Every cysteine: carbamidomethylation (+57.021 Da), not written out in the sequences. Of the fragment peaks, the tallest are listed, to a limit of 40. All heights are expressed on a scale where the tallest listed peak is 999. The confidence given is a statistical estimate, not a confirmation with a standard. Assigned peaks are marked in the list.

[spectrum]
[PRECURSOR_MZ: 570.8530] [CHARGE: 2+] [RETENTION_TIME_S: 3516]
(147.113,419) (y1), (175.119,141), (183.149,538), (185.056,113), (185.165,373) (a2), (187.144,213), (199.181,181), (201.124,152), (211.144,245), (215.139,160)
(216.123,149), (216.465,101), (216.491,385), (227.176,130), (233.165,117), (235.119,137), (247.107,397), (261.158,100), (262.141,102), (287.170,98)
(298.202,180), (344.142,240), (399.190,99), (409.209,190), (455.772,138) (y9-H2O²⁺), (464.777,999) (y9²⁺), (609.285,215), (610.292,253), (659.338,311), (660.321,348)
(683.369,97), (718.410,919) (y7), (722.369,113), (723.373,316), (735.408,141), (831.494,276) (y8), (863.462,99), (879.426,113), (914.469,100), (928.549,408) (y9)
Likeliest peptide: LVPLSGSQIVK, 90%
Monoisotopic mass: 1139.6914 Da | Precursor mass error: +0.0 ppm | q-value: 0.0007 | Stretches of unproven order: L1-V2, S5-V10

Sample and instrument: Source organism: Bos taurus. The sample: material: testes parenchyma. Digestion was done with trypsin. MS/MS on Q Exactive, fragmentation by HCD.